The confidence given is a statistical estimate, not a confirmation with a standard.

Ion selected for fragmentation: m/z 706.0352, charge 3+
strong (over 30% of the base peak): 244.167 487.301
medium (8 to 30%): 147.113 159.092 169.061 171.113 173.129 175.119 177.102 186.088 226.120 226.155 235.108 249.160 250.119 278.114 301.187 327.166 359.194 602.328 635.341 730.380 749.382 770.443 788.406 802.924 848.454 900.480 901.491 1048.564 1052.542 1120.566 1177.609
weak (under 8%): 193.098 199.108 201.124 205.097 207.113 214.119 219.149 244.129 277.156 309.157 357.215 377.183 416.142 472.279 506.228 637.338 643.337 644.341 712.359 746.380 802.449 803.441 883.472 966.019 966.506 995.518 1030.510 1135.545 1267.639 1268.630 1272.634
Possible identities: {"ANPTQLNTVEFLWDPSKR": "99%"}
Elemental formula: C95H146N26O29; Mass error: +4.2 ppm; Explained intensity: 29%; Bonds covered: 10 of 17; Taxon: Mus musculus; Measured neutral mass: 2115.084 Da
Assignments: 159.09: immonium W, 169.06: b2-NH3, 175.12: y1, 186.09: b2, 309.16: int(PTQ-H2O), 327.17: int(PTQ), 487.30: y4, 602.33: y5, 644.34: y16 3+, 746.38: y12 2+, 788.41: y6, 802.92: y13 2+, 883.47: y7-H2O, 901.49: y7, 1048.56: y8, 1177.61: y9
Looks chimeric with: DKITGQSLGYGFVNYIDPK/3 at m/z 705.70, with 147.11: y1, 244.13: b2, 244.17: y2, 357.22: b3, 359.19: y3, 472.28: y4, 635.34: y5, 730.38: b7, 749.38: y6, 848.45: y7, 900.48: b9, 995.52: y8, 1052.54: y9, 1120.57: b11, 1267.64: b12, 1272.63: y11

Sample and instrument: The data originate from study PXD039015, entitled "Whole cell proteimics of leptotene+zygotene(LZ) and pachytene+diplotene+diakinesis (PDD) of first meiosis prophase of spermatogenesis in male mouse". Taxon: Mus musculus. Digestion of the proteins employed trypsin. The measurements used Q Exactive Plus as the mass spectrometer and HCD for fragmentation.